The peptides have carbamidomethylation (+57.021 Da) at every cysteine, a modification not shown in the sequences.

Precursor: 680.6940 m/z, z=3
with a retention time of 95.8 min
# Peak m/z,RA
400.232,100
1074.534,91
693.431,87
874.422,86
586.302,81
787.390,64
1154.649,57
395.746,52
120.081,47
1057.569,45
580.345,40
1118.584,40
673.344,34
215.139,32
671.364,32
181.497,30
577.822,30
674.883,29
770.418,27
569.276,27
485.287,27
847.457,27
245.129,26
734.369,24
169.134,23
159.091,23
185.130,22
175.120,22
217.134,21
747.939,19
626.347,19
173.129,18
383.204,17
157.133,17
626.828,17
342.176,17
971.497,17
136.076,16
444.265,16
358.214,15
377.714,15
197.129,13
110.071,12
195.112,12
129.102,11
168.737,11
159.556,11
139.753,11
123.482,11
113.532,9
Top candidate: LAPFLGGNPVSLSNSWPGAR
Match confidence: probable, 90%
Modified residues: none; Molecular formula: C93H142N26O26; Precursor error: +0.6 ppm; Share of listed intensity explained: 51%; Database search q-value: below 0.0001; From protein: HECT-domain (Ubiquitin-transferase) domain-containing protein (TGME49_280660, S8GMU2); Taxon: Toxoplasma gondii
Assignments: 120.08 is imm F, 157.13 is a2, 159.09 is imm W, 169.13 is int PV-CO, 175.12 is y1, 185.13 is b2, 197.13 is int PV, 217.13 is int PF-CO, 245.13 is int PF, 342.18 is int LGGN, 358.21 is int PFL, 383.20 is y4-NH3, 400.23 is y4, 569.28 is y5-NH3, 586.30 is y5, 626.83 is y12-H2O^2+, 673.34 is y6, 770.42 is b8, 787.39 is y7, 874.42 is y8, 1074.53 is y10

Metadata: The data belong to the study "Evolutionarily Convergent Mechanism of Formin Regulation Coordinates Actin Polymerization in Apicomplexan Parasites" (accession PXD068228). Sample species: Toxoplasma gondii ME49. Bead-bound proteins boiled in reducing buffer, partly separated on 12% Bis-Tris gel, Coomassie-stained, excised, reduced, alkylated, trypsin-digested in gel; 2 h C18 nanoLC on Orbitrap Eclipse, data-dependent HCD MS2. The sample: strain: ME49; extract: in-gel tryptic digest. Digest: trypsin. Data were collected on Orbitrap Eclipse.